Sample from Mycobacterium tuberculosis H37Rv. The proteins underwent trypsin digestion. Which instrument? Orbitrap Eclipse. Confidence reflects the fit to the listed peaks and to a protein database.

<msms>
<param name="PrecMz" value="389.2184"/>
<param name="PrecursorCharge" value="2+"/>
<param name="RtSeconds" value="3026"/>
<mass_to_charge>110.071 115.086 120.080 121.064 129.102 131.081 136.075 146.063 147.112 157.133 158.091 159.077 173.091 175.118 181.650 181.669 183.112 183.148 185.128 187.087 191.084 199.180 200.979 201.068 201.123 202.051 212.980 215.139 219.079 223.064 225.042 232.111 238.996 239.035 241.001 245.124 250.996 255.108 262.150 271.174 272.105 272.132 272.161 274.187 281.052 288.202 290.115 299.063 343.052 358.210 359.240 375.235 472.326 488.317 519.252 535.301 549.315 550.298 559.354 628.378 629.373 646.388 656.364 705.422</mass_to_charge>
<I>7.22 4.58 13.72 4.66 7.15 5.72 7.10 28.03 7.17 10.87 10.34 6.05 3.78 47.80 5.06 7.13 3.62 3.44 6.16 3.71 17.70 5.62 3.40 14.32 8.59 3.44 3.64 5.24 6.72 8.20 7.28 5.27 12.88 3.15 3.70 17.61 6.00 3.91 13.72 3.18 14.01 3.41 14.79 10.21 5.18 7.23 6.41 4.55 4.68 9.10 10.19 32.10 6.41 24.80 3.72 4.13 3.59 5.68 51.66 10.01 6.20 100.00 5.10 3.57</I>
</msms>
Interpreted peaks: 131.081 = int(SA-CO) | 157.133 = int(AL-CO) | 158.091 = y1-NH3 | 159.077 = int(SA) | 175.118 = y1 | 183.112 = int(LS-H2O) | 185.128 = int(AL) | 191.084 = a2 | 201.068 = b2-H2O | 201.123 = int(LS) | 219.079 = b2 | 245.124 = y2-NH3 | 262.150 = y2 | 271.174 = y5-H2O++ | 272.105 = b3-H2O | 272.161 = int(SAL) | 290.115 = b3 | 358.210 = y3-NH3 | 375.235 = y3 | 488.317 = y4 | 559.354 = y5 | 628.378 = y6-H2O | 646.388 = y6
Leading candidate: MSALLSR
Chance of being right: 0.99
Monoisotopic mass: 776.4215 Da | Precursor mass error: +1.0 ppm | Backbone bonds with an ion: 6 of 6 | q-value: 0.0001 | Protein: SteA-like C-terminal domain-containing protein (Rv1697, O33198) | Position in protein: 3-9 | Measured neutral mass: 776.422 Da